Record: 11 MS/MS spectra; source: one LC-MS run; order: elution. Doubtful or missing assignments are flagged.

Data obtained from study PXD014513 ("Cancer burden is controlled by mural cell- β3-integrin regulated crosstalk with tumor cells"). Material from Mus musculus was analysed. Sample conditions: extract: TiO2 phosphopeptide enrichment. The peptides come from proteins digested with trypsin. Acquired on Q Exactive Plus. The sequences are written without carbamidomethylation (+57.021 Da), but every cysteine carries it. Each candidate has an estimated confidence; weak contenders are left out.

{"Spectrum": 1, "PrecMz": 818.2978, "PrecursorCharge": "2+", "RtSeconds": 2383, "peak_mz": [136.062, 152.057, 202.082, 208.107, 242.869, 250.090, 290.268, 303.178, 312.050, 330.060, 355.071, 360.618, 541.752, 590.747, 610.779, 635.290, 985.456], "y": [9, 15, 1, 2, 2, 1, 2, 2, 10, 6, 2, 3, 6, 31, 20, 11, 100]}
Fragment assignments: b2 (202.082) | y2 (303.178) | y10-H3PO4(2+) (541.752) | y10(2+) (590.747) | y5 (635.290) | y9-H3PO4 (985.456)
Best candidate: NSSS[Phospho]PPS[Phospho]PSSMNQR
ID confidence: weak, 55%
Alternatives: NSS[Phospho]SPPS[Phospho]PSSMNQR (very weak, 15%); NSSS[Phospho]PPSPS[Phospho]SMNQR (very weak, 10%)
The doubt is over which residue is modified.

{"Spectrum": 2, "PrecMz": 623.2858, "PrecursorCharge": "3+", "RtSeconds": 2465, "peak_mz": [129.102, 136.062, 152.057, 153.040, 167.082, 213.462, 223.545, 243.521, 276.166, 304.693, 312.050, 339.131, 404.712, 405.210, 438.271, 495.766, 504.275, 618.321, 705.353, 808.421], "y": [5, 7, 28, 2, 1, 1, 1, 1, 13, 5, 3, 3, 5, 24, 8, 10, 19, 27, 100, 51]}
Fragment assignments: y2 (276.166) | b8-H3PO4(2+) (404.712) | y3 (405.210) | y4 (504.275) | y5 (618.321) | y6 (705.353) | b8-H3PO4 (808.421)
Best candidate: KLEVS[Phospho]PGDEQSNVETR
ID confidence: strong, 90%
Modifications: phosphorylation on S5 | Molecular formula: C73H123N22O33P | Calculated monoisotopic mass: 1866.8361 Da

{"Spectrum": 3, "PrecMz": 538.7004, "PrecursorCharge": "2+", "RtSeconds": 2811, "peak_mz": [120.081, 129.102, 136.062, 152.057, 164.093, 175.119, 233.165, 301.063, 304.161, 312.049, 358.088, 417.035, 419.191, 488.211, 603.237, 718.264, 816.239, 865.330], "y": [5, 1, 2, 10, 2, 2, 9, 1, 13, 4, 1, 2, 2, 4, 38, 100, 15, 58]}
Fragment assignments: imm(F) (120.081) | y1 (175.119) | a2 (233.165) | y2 (304.161) | y3 (419.191) | y4-H3PO4 (488.211) | y5-H3PO4 (603.237) | y6-H3PO4 (718.264) | y6 (816.239) | y7-H3PO4 (865.330)
Best candidate: LFDDS[Phospho]DER
ID confidence: very strong, 99%
Modifications: phosphorylation on S5 | Molecular formula: C41H62N11O21P | Calculated monoisotopic mass: 1075.3859 Da

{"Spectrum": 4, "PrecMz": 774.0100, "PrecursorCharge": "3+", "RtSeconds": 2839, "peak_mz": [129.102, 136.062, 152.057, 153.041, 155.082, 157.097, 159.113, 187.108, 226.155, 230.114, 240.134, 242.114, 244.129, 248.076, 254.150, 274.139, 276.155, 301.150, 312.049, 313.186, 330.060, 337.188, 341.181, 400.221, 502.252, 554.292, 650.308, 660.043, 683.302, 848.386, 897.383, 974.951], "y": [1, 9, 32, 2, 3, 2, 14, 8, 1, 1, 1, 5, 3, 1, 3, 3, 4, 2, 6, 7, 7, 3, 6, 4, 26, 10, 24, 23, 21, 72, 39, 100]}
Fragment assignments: y1-H2O (129.102) | internal PG (155.082) | internal GV (157.097) | a2 (159.113) | b2 (187.108) | internal TQ (230.114) | internal SPG (242.114) | internal PGV (254.150) | b3 (274.139) | y2 (276.155) | internal TQA (301.150) | internal VSPG (341.181) | internal VTQA (400.221) | y4 (502.252) | internal PGVTQA (554.292) | y15-H3PO4(2+) (848.386) | y18-H3PO4(2+) (974.951)
Best candidate: SVSPGVTQAVVEEHCAS[Phospho]PEEK
ID confidence: strong, 90%
Modifications: phosphorylation on S17 | Molecular formula: C93H151N26O39PS | Calculated monoisotopic mass: 2319.0090 Da

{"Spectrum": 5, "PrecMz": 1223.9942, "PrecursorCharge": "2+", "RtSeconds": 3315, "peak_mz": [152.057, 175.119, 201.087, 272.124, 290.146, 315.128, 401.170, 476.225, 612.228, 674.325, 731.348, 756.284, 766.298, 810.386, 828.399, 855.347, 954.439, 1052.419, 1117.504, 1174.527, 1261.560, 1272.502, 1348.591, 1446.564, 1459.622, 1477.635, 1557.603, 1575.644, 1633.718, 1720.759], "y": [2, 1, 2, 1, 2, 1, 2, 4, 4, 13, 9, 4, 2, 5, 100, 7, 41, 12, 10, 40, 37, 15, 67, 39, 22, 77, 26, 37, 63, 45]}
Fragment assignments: y1 (175.119) | b2 (201.087) | b3 (272.124) | y2 (290.146) | internal AEN (315.128) | b4 (401.170) | y3 (476.225) | b6-NH3 (612.228) | y5 (674.325) | y6 (731.348) | b8-NH3 (756.284) | y7-H2O (810.386) | y7 (828.399) | b9-NH3 (855.347) | y9-H3PO4 (954.439) | y9 (1052.419) | y10-H3PO4 (1117.504) | y11-H3PO4 (1174.527) | y12-H3PO4 (1261.560) | y11 (1272.502) | y13-H3PO4 (1348.591) | y13 (1446.564) | y14-H3PO4 (1477.635) | y14-H2O (1557.603) | y16-H3PO4 (1633.718) | y17-H3PO4 (1720.759)
Best candidate: AEAENNSGVESSGYGS[Phospho]PGPTWDR
ID confidence: very strong, 99%
Modifications: phosphorylation on S16 | Molecular formula: C98H144N29O43P | Calculated monoisotopic mass: 2445.9710 Da

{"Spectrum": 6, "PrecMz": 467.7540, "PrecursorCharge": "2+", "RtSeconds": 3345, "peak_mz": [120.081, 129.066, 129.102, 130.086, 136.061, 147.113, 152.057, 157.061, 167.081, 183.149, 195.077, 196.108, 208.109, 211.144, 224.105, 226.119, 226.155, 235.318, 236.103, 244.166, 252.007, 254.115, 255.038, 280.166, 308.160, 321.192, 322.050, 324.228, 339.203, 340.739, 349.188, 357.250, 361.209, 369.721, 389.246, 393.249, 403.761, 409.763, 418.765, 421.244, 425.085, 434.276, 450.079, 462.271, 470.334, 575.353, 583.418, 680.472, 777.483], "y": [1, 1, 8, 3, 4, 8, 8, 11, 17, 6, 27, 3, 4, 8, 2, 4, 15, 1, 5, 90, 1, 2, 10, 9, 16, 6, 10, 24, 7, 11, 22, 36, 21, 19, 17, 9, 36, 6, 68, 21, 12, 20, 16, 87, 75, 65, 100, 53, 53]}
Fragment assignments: y1-H2O (129.102) | y1-NH3 (130.086) | y1 (147.113) | b2-H3PO4 (157.061) | internal PI-CO (183.149) | internal PI (211.144) | y2-H2O (226.155) | y2 (244.166) | b3-H3PO4 (254.115) | b2 (255.038) | internal PII (324.228) | y6(2+) (340.739) | y3 (357.250) | prec-H3PO4(2+) (418.765) | y4 (470.334) | y5 (583.418) | y6 (680.472)
Best candidate: SS[Phospho]PIILPK
ID confidence: moderate, 70%
Alternatives: S[Phospho]SPIILPK (very weak, 25%)
The doubt is over which residue is modified.

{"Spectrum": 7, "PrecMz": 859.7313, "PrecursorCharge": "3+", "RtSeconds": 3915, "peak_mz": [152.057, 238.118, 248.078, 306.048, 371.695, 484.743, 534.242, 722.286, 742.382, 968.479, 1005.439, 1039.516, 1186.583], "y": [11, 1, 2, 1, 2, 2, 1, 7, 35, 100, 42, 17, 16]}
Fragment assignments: y8(2+) (371.695) | y10(2+) (484.743) | b6 (722.286) | y8 (742.382) | y10 (968.479) | b9 (1005.439) | y11 (1039.516) | y12 (1186.583)
Best candidate: SRS[Phospho]PVDSPVPASMFAPEPSSPGAAR
ID confidence: moderate, 75%
Alternatives: S[Phospho]RSPVDSPVPASMFAPEPSSPGAAR (very weak, 10%)
The doubt is over which residue is modified.

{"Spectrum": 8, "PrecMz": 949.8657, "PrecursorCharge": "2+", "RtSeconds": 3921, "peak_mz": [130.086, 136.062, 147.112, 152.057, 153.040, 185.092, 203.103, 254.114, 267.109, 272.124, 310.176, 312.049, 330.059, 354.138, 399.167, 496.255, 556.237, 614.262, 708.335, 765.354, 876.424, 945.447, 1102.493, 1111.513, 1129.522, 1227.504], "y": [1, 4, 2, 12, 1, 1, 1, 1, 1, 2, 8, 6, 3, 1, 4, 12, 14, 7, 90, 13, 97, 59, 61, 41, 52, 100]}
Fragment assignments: y1-NH3 (130.086) | y1 (147.112) | b2-H2O (185.092) | b2 (203.103) | b3-H3PO4 (272.124) | y2 (310.176) | internal PDW (399.167) | y3 (496.255) | y10(2+) (614.262) | y5 (708.335) | y7 (876.424) | y8-H3PO4 (945.447) | y10-H3PO4 (1129.522) | y10 (1227.504)
Best candidate: TTS[Phospho]TSNPSS[Phospho]PAPDWYK
ID confidence: weak, 55%
Alternatives: TTST[Phospho]SNPSS[Phospho]PAPDWYK (very weak, 15%); TTSTS[Phospho]NPSS[Phospho]PAPDWYK (very weak, 10%); TT[Phospho]STSNPSS[Phospho]PAPDWYK (very weak, 5%)
The doubt is over which residue is modified.

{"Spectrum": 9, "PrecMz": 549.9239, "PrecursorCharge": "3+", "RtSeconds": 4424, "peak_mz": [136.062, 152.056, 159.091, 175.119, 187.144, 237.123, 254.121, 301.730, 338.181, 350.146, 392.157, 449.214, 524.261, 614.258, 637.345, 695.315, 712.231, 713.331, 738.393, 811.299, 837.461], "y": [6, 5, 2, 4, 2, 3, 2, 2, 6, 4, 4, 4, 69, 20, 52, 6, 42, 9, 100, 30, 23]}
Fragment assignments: imm(W) (159.091) | y1 (175.119) | y3-NH3(2+) (254.121) | y2 (338.181) | y3 (524.261) | b5-H3PO4 (614.258) | y4 (637.345) | b5 (712.231) | b6-H3PO4 (713.331) | y5 (738.393) | b6 (811.299) | y6 (837.461)
Best candidate: T[Phospho]YTHEVVTLWYR
ID confidence: weak, 55%
Alternatives: TYT[Phospho]HEVVTLWYR (weak, 45%)
The doubt is over which residue is modified.

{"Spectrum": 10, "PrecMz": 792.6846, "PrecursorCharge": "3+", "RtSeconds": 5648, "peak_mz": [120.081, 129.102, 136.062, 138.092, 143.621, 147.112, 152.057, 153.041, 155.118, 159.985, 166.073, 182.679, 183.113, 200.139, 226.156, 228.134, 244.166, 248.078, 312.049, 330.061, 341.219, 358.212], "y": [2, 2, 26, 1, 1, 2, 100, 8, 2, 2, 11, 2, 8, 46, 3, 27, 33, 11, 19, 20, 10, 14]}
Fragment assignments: imm(F) (120.081) | y1-H2O (129.102) | y1 (147.112) | a2 (200.139) | y2-H2O (226.156) | b2 (228.134) | y2 (244.166) | b3 (341.219) | y3 (358.212)
Best candidate: NLIDSMDQEAFHGFS[Phospho]FVNPK
ID confidence: moderate, 65%
Alternatives: NLIDS[Phospho]MDQEAFHGFSFVNPK (very weak, 25%)
The doubt is over which residue is modified.

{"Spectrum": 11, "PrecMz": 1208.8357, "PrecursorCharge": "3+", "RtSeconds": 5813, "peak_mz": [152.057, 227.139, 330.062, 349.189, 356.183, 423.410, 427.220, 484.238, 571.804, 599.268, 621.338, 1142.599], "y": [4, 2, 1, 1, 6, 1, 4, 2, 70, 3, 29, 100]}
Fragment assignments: b2 (227.139) | y3 (349.189) | b3 (356.183) | b4 (427.220) | b5 (484.238) | y10(2+) (571.804) | b6 (599.268) | y11(2+) (621.338) | y10 (1142.599)
Best candidate: [Acetyl]-ALEAGDMEEGQLS[Phospho]DSDS[Phospho]DMTVVPSDRPLQMAK
ID confidence: very weak, 20%
Alternatives: [Acetyl]-ALEAGDMEEGQLS[Phospho]DS[Phospho]DSDMTVVPSDRPLQMAK (very weak, 20%); [Acetyl]-ALEAGDMEEGQLSDS[Phospho]DS[Phospho]DMTVVPSDRPLQMAK (very weak, 20%); [Acetyl]-ALEAGDMEEGQLSDSDS[Phospho]DMT[Phospho]VVPSDRPLQMAK (very weak, 10%)
The doubt is over which residue is modified.